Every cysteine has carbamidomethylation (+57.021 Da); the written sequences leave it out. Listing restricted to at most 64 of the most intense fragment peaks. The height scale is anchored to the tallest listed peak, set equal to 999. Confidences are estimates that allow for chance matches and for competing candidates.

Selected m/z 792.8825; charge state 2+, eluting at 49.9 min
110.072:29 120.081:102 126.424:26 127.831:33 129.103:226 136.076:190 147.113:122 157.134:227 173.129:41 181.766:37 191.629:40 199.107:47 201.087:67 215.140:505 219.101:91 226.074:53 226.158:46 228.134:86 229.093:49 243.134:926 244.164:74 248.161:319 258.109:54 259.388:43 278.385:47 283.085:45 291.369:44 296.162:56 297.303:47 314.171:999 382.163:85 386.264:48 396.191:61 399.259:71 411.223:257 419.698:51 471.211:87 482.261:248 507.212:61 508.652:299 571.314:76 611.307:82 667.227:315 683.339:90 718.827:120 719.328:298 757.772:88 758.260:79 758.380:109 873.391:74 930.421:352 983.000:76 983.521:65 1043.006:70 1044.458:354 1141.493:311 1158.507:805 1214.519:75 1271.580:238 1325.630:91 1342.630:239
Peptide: IEAINNGDFEAYTK, confident, 99%
Modifications: none | Molecular formula: C70H105N17O25 | Calculated mass: 1583.7468 Da | Mass error: +2.3 ppm | Share of listed intensity explained: 64% | Bonds covered: 12 of 13 | Order not shown by the fragments: I1-E2
Peak identities:
imm. F	120.081
y1-18	129.103
imm. Y	136.076
y1	147.113
int. EA	201.087
a2	215.140
int. IN	228.134
int. NN	229.093
b2	243.134
y2	248.161
b3-18	296.162
b3	314.171
y3	411.223
y4	482.261
y5	611.307
y6	758.380
y7	873.391
y8	930.421
y9	1044.458
y10	1158.507
y11	1271.580
y12	1342.630

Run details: The sample comes from Homo sapiens. How were the ions fragmented? By HCD.